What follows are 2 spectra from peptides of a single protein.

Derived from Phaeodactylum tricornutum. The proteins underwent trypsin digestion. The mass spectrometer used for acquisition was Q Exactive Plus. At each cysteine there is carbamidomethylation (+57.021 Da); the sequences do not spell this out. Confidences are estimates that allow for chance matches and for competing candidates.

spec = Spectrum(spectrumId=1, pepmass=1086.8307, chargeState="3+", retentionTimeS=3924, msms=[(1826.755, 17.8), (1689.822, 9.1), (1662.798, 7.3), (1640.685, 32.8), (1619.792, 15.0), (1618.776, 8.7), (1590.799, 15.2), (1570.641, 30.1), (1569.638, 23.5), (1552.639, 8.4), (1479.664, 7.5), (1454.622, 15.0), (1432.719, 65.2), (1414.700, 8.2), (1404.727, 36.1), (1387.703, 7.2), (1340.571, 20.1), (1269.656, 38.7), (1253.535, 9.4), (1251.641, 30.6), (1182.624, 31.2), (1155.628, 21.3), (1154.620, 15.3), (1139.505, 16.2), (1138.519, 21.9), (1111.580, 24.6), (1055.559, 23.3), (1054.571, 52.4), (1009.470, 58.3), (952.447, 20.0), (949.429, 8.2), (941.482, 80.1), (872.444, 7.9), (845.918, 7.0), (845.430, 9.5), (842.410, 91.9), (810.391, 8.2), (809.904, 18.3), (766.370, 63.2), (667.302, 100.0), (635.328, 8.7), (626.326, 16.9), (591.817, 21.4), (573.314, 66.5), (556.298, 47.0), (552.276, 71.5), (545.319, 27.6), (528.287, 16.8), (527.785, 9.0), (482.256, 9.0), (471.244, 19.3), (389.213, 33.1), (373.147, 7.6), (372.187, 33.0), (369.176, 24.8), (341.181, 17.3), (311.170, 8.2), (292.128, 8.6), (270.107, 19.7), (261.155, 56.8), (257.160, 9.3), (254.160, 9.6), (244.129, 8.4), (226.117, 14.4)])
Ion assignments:
261.16,y2
389.21,y3
552.28,y4
667.30,y5
766.37,y6
952.45,y7
1009.47,y8
1138.52,y9
1253.54,y10
1340.57,y11
1454.62,y12
1569.64,y13
1640.69,y14
1826.76,y15
254.16,b2
573.31,b5
842.41,b8
941.48,b9
471.24,b9^2+
1054.57,b10
527.79,b10^2+
1111.58,b11
556.30,b11^2+
1182.62,b12
591.82,b12^2+
1269.66,b13
635.33,b13^2+
1432.72,b14
809.90,b15^2+
1689.82,b16
845.43,b16^2+
244.13,y2-17
372.19,y3-17
1251.64,b13-18
626.33,b13-18^2+
1414.70,b14-18
545.32,a5
1404.73,a14
270.11,int. PGD
292.13,int. YQ
369.18,int. VPGD
373.15,int. WAD
482.26,int. PGDVL
1570.64,y13 13C
Peptide matches:
1. RPGYVPGDVLGASYWADNSDEGWVDYQNK (0.99)

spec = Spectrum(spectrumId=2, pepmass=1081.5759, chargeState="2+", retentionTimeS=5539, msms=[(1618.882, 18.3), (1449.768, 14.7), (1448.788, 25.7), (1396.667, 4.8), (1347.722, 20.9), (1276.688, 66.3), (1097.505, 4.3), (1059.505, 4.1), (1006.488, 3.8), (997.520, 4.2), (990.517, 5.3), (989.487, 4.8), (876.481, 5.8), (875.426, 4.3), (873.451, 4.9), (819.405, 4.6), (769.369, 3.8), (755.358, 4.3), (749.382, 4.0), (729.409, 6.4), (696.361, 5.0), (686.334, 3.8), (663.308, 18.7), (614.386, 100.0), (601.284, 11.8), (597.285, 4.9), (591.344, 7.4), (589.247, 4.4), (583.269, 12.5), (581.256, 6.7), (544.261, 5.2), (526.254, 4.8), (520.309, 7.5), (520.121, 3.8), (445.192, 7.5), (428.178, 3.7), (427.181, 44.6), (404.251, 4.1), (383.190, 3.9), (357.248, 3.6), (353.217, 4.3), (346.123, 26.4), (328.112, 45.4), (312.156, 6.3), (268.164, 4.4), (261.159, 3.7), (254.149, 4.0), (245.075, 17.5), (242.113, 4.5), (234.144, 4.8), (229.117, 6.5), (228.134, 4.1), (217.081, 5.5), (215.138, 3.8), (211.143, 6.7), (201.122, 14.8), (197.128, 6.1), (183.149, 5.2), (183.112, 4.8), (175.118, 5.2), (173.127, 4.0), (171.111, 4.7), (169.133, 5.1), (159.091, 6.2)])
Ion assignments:
234.14,y2
404.25,y4
614.39,y6
729.41,y7
876.48,y8
1276.69,y12
1347.72,y13
1448.79,y14
1618.88,y16
245.08,b2
346.12,b3
445.19,b4
544.26,b5
601.28,b6
328.11,b3-18
427.18,b4-18
526.25,b5-18
583.27,b6-18
696.36,b7-18
217.08,a2
169.13,int. PV-28
171.11,int. GI
173.13,int. TV-28
183.11,int. TV-18
183.15,int. PL-28
197.13,int. PV
201.12,int. TV
211.14,int. PL
215.14,int. IT
254.15,int. PVG
268.16,int. APV
383.19,int. DPLG
663.31,int. PVGFFD
Peptide matches:
1. DETVVGITAPVGFFDPLGLSK (0.99)

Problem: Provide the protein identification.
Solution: Protein fucoxanthin chlorophyll a/c protein (PTTT1_LOCUS2598, A0A8J9T4S5).

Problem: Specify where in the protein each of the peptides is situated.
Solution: DETVVGITAPVGFFDPLGLSK (34-54), RPGYVPGDVLGASYWADNSDEGWVDYQNK (133-161).

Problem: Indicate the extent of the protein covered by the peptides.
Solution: 50 of 193 residues, which is 26%.